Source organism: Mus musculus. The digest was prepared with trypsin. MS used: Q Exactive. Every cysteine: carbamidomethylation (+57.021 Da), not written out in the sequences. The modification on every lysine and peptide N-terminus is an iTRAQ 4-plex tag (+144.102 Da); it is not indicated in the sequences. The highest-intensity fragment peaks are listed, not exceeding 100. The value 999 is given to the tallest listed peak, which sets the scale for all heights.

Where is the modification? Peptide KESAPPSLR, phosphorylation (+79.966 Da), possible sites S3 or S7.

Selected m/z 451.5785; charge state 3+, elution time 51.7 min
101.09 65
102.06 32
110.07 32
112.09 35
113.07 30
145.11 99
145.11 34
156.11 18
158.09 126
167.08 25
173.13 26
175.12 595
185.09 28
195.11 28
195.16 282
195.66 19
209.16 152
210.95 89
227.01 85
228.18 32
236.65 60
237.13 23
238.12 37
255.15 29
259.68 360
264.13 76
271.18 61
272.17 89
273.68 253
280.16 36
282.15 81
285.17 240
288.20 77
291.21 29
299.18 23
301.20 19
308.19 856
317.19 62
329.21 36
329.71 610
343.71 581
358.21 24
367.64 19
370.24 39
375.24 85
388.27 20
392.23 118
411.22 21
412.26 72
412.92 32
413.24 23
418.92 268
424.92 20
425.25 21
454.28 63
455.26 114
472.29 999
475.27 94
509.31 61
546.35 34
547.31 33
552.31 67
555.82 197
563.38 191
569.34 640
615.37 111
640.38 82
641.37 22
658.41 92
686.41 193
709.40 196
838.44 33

The ion evidence from y5++ at 285.17, y4 at 472.29 and y5 at 569.34 matches a modified S3 and not a modification on S7. S3 is the site: KES(+79.97)APPSLR.

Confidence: 99%
What each peak is: 102.06 immonium E, 112.09 immonium R-NH3, 145.11 tag ion, 158.09 y1-NH3, 167.08 internal-PS-H2O, 175.12 y1, 185.09 internal-PS, 195.11 internal-PP, 209.16 b1++, 236.65 y4++, 264.13 internal-PPS-H2O, 271.18 y2-NH3, 273.68 b2++, 282.15 internal-PPS, 285.17 y5++, 288.20 y2, 308.19 b3-H3PO4++, 343.71 b4-H3PO4++, 358.21 y3-NH3, 375.24 y3, 392.23 b5-H3PO4++, 418.92 prec-H3PO4+++, 454.28 y4-H2O, 455.26 y4-NH3, 472.29 y4, 546.35 b2, 552.31 y5-NH3, 569.34 y5, 615.37 b3-H3PO4, 640.38 y6, 686.41 b4-H3PO4, 709.40 y7-H3PO4, 838.44 y8-H3PO4